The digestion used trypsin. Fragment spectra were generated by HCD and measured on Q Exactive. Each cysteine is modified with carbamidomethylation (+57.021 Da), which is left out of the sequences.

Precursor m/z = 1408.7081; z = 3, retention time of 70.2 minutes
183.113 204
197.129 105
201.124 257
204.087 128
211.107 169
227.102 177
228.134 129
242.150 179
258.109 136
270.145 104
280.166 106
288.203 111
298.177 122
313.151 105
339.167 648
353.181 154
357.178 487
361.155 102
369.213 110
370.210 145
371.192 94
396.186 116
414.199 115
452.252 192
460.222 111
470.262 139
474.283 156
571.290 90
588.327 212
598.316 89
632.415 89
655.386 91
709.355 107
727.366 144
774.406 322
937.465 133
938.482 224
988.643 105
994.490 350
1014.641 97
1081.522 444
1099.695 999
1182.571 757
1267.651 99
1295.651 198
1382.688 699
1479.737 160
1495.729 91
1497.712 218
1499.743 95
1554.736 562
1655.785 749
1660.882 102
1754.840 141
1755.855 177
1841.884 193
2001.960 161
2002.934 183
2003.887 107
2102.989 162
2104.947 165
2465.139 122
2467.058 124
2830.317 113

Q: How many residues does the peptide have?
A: 38 amino acid residues.

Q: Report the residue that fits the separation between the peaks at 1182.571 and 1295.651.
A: A gap of 113.080 fits leucine or isoleucine (L/I), residue mass 113.084.

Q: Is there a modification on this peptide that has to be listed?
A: None.

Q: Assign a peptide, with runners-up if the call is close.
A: EVQLQESGPSLVKPSQTLSLTCSVTGDSITSGYWNWIR (0.99)

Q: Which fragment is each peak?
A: [(201.124, "a2"), (211.107, "b2-H2O"), (228.134, "internal VQ"), (242.150, "internal QL"), (258.109, "internal QE"), (280.166, "internal PSL-H2O"), (288.203, "y2"), (298.177, "internal PSL"), (313.151, "internal PSQ"), (339.167, "b3-H2O"), (353.181, "internal LQE-H2O"), (357.178, "b3"), (370.210, "internal QLQ"), (371.192, "internal LQE"), (414.199, "internal PSQT"), (452.252, "b4-H2O"), (470.262, "b4"), (474.283, "y3"), (588.327, "y4"), (598.316, "b5"), (709.355, "b6-H2O"), (727.366, "b6"), (774.406, "y5"), (937.465, "y6"), (994.490, "y7"), (1081.522, "y8"), (1182.571, "y9"), (1267.651, "b12"), (1295.651, "y10"), (1382.688, "y11"), (1497.712, "y12"), (1554.736, "y13"), (1655.785, "y14"), (1754.840, "y15"), (1755.855, "y15 isotope"), (1841.884, "y16")]

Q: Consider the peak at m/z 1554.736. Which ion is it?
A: m/z 1554.736 is assigned as y13, that is, the last 13 residues (GDSITSGYWNWIR), charge 1+.

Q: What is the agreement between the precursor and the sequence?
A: The theoretical value, m/z 1408.7021, yields a relative error of +4.3 ppm.

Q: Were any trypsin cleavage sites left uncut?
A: None.